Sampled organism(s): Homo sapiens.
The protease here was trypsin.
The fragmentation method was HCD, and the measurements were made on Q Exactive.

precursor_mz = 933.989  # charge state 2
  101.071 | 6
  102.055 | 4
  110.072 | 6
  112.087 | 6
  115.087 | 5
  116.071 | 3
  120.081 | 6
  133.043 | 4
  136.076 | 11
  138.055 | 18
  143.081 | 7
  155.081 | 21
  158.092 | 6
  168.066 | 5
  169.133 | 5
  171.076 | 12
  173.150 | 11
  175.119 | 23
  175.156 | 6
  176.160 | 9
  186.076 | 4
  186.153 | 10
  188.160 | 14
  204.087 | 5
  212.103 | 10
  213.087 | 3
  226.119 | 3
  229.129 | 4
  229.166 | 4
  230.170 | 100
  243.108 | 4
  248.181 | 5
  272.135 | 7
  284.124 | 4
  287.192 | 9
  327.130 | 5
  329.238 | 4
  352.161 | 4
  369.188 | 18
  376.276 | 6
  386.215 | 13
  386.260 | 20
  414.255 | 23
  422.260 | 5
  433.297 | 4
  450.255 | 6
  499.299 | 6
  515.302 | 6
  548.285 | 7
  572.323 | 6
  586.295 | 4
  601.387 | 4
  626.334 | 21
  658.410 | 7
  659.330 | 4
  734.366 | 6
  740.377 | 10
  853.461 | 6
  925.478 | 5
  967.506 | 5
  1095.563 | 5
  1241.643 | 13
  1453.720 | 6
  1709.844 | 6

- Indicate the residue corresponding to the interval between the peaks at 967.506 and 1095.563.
  Here the gap is 128.057, a match for glutamine (Q) with its residue mass of 128.059.

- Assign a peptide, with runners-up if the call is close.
  [TMT6plex]-PSPDNLNQIC[Carbamidomethyl]LPNR
How sure: secure

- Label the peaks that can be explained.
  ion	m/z
y1	175.12
y3	386.22
y4	499.30
y5	659.33
y10	1241.64
y12	1453.72
b2	414.26
b4	626.33
b5	740.38
b6	853.46
b7	967.51
b8	1095.56
y1-NH3	158.09
y2-NH3	272.14
y3-NH3	369.19
a2	386.26
prec-NH3++	925.48
internal-PDN	327.13
imm. Q	101.07
imm. R-NH3	112.09
imm. C(cam)	133.04
intact tag	230.17

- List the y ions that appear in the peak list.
  y1, y3, y4, y5, y10 and y12.

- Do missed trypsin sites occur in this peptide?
  The peptide contains none.

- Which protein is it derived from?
  Extracellular matrix protein 1 (ECM1, Q16610), residues 172 to 185.